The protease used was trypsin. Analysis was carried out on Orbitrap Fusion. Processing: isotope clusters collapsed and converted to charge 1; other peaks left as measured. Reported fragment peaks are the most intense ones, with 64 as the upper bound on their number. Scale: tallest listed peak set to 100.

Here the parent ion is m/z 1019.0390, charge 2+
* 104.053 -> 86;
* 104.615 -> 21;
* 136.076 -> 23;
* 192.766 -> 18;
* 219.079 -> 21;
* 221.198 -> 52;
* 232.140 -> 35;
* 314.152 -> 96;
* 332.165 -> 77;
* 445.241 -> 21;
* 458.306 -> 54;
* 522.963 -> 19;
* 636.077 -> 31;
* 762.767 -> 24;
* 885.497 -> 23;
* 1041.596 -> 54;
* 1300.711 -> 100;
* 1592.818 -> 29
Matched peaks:
y2: 232.14
y4: 458.31
y8: 885.50
y10: 1041.60
y13: 1300.71
y15: 1592.82
b3: 332.17
b4: 445.24
b3-H2O: 314.15
int(SM): 219.08
imm(M): 104.05
imm(Y): 136.08
Putative IDs: {"ISMLYEGTTGVQALDLLGR": 0.90}
Elemental formula: C89H149N23O29S | Theoretical neutral mass: 2036.0612 Da | Bond coverage: 7 of 18 | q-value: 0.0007 | Residues the ladder does not order: I1-M3, Y5-E6, G7-T9, G10-V11, Q12-D15, G18-R19